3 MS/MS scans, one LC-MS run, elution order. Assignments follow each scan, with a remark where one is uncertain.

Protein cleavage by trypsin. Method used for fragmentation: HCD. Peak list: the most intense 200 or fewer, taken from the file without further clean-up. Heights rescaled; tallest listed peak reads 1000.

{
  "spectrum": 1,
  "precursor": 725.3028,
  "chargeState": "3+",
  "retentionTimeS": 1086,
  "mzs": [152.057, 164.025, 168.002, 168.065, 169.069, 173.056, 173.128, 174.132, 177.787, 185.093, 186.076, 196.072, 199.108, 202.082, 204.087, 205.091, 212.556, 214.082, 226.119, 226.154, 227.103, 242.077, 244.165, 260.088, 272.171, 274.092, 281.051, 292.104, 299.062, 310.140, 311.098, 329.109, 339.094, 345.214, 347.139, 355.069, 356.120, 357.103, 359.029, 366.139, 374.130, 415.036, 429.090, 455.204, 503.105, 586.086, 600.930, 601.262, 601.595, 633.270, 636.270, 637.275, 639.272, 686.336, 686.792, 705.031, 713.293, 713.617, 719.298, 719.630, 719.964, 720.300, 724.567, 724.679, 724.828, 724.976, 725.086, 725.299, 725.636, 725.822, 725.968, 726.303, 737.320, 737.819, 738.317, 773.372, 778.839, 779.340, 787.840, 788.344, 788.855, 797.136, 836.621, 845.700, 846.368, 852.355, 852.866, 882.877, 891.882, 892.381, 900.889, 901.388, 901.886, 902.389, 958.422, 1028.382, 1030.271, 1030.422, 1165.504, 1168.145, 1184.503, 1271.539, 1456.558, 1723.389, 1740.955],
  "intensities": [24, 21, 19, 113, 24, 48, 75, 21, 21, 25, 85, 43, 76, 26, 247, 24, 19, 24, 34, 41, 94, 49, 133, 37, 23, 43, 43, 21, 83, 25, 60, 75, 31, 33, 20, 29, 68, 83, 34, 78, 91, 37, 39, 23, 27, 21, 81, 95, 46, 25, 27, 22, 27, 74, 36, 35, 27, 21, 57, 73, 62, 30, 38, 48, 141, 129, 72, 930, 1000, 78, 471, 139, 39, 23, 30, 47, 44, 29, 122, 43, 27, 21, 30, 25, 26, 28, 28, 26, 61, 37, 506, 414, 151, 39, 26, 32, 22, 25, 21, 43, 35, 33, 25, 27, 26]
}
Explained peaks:
244.165,y2
345.214,y3
686.336,y6
773.372,y7
1184.503,y11
1271.539,y12
636.270,y12 2+
686.792,y13 2+
737.320,y14 2+
787.840,y15 2+
852.355,y16 2+
900.889,y17 2+
173.056,b2
260.088,b3
374.130,b4
226.154,y2-H2O
778.839,y15-H2O 2+
891.882,y17-H2O 2+
242.077,b3-H2O
356.120,b4-H2O
357.103,b4-NH3
719.298,precursor-H2O 3+
725.299,precursor 3+
185.093,internal SP
199.108,internal TP
202.082,internal SN
227.103,internal PE
719.630,precursor-H2O 3+ M+1
719.964,precursor-H2O 3+ M+2
720.300,precursor-H2O 3+ M+3
725.636,precursor 3+ M+1
725.968,precursor 3+ M+2
726.303,precursor 3+ M+3
737.819,y14 2+ M+1
738.317,y14 2+ M+2
779.340,y15-H2O 2+ M+1
788.344,y15 2+ M+1
892.381,y17-H2O 2+ M+1
901.388,y17 2+ M+1
901.886,y17 2+ M+2
902.389,y17 2+ M+3
Matches:
- N(deam)GSNPETTTSGGC(cam)HSPEDTPK (0.98)
Theoretical neutral mass: 2172.8866 Da | Share of listed intensity explained: 66% | Backbone bonds with an ion: 13 of 20

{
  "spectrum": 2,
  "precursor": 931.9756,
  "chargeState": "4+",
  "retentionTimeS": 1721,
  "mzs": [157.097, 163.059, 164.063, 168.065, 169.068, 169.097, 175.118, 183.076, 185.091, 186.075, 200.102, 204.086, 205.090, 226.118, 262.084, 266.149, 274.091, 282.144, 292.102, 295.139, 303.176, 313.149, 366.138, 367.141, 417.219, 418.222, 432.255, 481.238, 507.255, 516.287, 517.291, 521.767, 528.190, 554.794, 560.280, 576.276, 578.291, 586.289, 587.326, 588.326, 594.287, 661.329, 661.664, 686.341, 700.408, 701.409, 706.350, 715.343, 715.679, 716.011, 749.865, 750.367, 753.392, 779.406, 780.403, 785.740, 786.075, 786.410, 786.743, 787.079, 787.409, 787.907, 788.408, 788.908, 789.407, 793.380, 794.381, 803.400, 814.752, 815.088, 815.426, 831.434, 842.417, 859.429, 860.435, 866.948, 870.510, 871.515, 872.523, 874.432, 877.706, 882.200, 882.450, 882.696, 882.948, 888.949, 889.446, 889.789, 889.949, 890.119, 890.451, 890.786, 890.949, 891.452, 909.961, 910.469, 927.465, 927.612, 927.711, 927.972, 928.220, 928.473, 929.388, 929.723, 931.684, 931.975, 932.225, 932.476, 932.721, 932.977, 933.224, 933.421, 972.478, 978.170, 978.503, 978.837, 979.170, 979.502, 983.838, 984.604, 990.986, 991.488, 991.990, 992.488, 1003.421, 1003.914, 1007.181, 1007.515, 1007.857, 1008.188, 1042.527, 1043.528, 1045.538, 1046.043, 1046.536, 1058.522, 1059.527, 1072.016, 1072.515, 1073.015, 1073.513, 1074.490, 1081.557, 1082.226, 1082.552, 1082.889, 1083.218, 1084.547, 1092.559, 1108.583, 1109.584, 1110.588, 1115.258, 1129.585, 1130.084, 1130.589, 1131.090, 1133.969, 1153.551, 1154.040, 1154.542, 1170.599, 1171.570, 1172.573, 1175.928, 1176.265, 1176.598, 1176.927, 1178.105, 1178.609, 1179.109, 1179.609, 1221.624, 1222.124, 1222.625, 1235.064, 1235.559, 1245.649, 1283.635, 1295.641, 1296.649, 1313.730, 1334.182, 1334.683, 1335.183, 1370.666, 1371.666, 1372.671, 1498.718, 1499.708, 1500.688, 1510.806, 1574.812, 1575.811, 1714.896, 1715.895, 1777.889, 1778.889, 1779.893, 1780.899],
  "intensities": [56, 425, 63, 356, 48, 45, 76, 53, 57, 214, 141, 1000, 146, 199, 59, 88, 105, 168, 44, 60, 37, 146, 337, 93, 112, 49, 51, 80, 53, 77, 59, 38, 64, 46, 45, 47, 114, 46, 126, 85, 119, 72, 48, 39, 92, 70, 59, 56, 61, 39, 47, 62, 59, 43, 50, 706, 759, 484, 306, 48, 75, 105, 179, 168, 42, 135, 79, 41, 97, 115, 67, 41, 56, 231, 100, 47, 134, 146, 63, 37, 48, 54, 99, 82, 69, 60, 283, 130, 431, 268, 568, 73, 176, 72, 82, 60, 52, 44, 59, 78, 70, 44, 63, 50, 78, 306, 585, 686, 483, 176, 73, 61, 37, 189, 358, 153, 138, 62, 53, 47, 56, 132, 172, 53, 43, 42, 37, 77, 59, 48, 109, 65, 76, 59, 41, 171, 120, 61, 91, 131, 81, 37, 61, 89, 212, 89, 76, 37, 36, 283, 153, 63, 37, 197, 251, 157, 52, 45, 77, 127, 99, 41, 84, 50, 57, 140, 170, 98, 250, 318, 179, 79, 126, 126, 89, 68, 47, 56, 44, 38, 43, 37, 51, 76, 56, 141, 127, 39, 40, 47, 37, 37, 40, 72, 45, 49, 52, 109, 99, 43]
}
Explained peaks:
175.118,y1
432.255,y4
266.149,y7 3+
1108.583,y10
554.794,y10 2+
1245.649,y11
909.961,y17 2+
1045.538,y20 2+
1129.585,y22 2+
753.392,y22 3+
1178.105,y23 2+
785.740,y23 3+
1221.624,y24 2+
814.752,y24 3+
1334.182,y26 2+
978.170,y29 3+
1007.181,y30 3+
1082.226,y32 3+
1175.928,y35 3+
882.200,y35 4+
200.102,b2
313.149,b3
481.238,b5
578.291,b6
706.350,b7
793.380,b8
1058.522,b11
1283.635,b13
1370.666,b14
779.406,y7-NH3
183.076,b2-NH3
295.139,b3-H2O
560.280,b6-H2O
927.465,precursor-H2O 4+
927.711,precursor-NH3 4+
931.975,precursor 4+
226.118,internal PAG
282.144,internal P(ox)PA
507.255,internal P(ox)PAPQ
594.287,internal P(ox)PAPQS
786.075,y23 3+ M+1
786.410,y23 3+ M+2
786.743,y23 3+ M+3
794.381,b8 M+1
815.088,y24 3+ M+1
815.426,y24 3+ M+2
882.450,y35 4+ M+1
882.696,y35 4+ M+2
882.948,y35 4+ M+3
910.469,y17 2+ M+1
932.225,precursor 4+ M+1
932.476,precursor 4+ M+2
932.721,precursor 4+ M+3
978.503,y29 3+ M+1
978.837,y29 3+ M+2
979.170,y29 3+ M+3
1007.515,y30 3+ M+1
1007.857,y30 3+ M+2
1008.188,y30 3+ M+3
1046.043,y20 2+ M+1
1046.536,y20 2+ M+2
1059.527,b11 M+1
1082.552,y32 3+ M+1
1082.889,y32 3+ M+2
1083.218,y32 3+ M+3
1109.584,y10 M+1
1110.588,y10 M+2
1130.084,y22 2+ M+1
1130.589,y22 2+ M+2
1131.090,y22 2+ M+3
1176.265,y35 3+ M+1
1176.598,y35 3+ M+2
1176.927,y35 3+ M+3
1178.609,y23 2+ M+1
1179.109,y23 2+ M+2
1179.609,y23 2+ M+3
1222.124,y24 2+ M+1
1222.625,y24 2+ M+2
1334.683,y26 2+ M+1
1335.183,y26 2+ M+2
1371.666,b14 M+1
1372.671,b14 M+2
Matches:
- AQP(ox)PAPQSPPAPQSPPAGTLSGLSQTHPSQQHVGLSR (0.65)
- AQPP(ox)APQSPPAPQSPPAGTLSGLSQTHPSQQHVGLSR (0.05)
Localization is not certain.

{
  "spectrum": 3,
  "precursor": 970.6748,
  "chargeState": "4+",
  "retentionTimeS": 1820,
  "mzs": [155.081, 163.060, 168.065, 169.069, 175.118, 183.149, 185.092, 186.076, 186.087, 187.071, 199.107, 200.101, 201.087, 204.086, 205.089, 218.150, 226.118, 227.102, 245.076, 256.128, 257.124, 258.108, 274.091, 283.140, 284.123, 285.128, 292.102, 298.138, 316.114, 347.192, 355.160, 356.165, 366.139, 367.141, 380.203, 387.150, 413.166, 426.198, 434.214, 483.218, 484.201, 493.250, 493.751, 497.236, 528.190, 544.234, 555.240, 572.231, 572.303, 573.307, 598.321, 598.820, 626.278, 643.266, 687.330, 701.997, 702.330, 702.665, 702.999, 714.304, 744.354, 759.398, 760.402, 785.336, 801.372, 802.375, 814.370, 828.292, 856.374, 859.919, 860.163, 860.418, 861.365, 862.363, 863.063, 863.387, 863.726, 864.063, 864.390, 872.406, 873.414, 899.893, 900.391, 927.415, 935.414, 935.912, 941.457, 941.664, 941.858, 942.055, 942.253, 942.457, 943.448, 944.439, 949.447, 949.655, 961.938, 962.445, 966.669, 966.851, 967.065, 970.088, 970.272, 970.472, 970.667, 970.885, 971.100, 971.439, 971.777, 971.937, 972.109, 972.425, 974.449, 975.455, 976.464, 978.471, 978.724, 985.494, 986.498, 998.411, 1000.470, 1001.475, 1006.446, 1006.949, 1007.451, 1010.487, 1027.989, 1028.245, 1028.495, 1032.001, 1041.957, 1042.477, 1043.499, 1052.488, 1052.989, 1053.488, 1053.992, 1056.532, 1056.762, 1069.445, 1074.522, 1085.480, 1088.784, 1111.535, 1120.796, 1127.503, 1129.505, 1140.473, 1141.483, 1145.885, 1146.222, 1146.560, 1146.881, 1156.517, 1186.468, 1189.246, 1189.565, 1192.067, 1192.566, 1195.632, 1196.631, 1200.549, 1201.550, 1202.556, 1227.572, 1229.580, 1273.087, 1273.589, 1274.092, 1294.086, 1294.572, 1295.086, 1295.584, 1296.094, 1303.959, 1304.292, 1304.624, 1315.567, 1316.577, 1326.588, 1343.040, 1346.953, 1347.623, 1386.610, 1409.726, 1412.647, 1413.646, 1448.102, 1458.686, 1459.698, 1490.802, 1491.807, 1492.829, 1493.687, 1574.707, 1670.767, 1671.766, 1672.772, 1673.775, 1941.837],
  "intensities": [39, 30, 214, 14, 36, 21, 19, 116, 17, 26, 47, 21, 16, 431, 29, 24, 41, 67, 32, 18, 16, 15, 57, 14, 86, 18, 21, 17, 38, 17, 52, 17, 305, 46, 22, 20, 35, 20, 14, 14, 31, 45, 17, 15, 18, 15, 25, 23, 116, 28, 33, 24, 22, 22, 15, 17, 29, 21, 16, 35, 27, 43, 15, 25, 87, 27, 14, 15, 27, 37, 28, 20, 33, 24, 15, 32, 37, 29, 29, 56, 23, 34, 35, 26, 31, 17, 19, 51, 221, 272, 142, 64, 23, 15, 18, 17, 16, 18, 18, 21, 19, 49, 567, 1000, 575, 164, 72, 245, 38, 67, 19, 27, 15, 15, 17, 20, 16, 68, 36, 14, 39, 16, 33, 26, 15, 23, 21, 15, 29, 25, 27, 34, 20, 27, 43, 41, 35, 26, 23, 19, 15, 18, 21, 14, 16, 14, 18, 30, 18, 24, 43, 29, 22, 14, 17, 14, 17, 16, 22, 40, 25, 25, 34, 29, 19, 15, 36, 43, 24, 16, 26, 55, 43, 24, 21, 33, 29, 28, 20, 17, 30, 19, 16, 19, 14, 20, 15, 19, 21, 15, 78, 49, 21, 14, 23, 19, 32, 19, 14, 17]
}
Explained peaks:
175.118,y1
759.398,y7
380.203,y7 2+
985.494,y9
493.250,y9 2+
1195.632,y11
598.321,y11 2+
1343.040,b26 2+
1448.102,b28 2+
493.751,y9 2+ M+1
598.820,y11 2+ M+1
760.402,y7 M+1
986.498,y9 M+1
1196.631,y11 M+1
Matches:
- C(cam)HESQ(deam)GELSSAPEAPGTQEGPTC(cam)DGTPLPEPGTSELR (0.30)
- C(cam)HESQGELSSAPEAPGTQ(deam)EGPTC(cam)DGTPLPEPGTSELR (0.25)